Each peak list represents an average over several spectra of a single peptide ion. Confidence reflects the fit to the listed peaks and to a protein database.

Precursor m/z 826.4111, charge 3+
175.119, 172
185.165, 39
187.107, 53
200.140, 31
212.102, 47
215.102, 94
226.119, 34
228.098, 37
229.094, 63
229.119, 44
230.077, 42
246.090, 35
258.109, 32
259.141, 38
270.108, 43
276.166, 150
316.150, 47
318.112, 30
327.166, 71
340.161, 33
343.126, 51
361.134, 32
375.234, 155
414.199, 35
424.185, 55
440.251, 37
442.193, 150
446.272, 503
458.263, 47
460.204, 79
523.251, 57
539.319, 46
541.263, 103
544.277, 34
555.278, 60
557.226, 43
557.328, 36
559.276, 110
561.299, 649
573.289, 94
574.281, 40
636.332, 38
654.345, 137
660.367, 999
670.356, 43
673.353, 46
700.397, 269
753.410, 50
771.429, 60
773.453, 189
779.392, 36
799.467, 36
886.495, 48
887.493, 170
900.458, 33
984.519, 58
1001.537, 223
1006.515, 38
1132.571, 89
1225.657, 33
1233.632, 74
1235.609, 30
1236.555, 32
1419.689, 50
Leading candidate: VDTGSVLVESAGETMNNIVN[+0.9840]AVTR
Confidence in the match: firm
Mods: deamidation on N20
Formula: C102H173N29O40S
Explained intensity: 73%
Bonds covered: 17 of 23
From protein: Methyl-accepting chemotaxis protein II (tar, P07017)
Order not shown by the fragments: V1-D2, G4-S5, L7-V8, E9-A11, G12-E13
Ion assignments: 175.12 = y1, 276.17 = y2, 375.23 = y3, 446.27 = y4, 561.30 = y5, 660.37 = y6, 773.45 = y7, 887.49 = y8, 1001.54 = y9, 1132.57 = y10, 1233.63 = y11, 1419.69 = y13, 215.10 = b2, 316.15 = b3, 460.20 = b5, 559.28 = b6, 771.43 = b8, 259.14 = y2-NH3, 544.28 = y5-NH3, 984.52 = y9-NH3, 442.19 = b5-H2O, 541.26 = b6-H2O, 654.35 = b7-H2O, 753.41 = b8-H2O, 187.11 = a2, 229.09 = int NN, 229.12 = int VE, 246.09 = int MN, 258.11 = int AGE, 361.13 = int DTGS

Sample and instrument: In terms of species, the sample is from Escherichia coli. Which fragmentation method? HCD.